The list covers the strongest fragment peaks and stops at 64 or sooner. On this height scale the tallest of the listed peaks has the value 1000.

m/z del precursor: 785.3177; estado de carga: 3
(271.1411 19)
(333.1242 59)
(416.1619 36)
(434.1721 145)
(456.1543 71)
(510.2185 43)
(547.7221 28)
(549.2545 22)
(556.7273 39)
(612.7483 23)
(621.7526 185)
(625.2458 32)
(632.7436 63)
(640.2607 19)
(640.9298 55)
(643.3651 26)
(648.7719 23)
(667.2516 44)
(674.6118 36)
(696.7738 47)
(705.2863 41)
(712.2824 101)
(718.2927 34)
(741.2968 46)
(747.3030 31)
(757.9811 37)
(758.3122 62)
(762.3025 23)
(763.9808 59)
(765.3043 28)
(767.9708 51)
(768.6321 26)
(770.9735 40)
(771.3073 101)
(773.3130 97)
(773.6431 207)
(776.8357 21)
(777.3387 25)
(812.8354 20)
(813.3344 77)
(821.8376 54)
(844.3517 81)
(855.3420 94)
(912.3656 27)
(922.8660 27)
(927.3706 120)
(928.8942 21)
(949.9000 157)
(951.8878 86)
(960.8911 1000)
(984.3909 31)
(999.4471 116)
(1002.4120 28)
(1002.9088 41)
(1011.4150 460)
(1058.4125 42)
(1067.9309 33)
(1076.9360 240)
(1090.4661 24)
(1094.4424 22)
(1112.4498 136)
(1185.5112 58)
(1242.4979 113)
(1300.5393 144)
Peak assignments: none
Best hit: unidentified
Measured neutral mass: 2352.931 Da

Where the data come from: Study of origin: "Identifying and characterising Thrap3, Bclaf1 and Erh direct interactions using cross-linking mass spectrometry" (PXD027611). Taxon: Mus musculus. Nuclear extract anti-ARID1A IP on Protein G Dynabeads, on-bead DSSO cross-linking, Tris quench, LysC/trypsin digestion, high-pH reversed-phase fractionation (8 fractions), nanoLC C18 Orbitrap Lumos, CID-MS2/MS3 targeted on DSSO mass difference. Recorded for this sample: strain: mouse embryonic stem cells; material: nuclear extract; treatment: DSSO cross-linking; extract: anti-ARID1A immunoprecipitation, high-pH reversed-phase fractionated. Proteolysis was carried out with trypsin. The measurements used Orbitrap Fusion Lumos as the mass spectrometer and CID for fragmentation.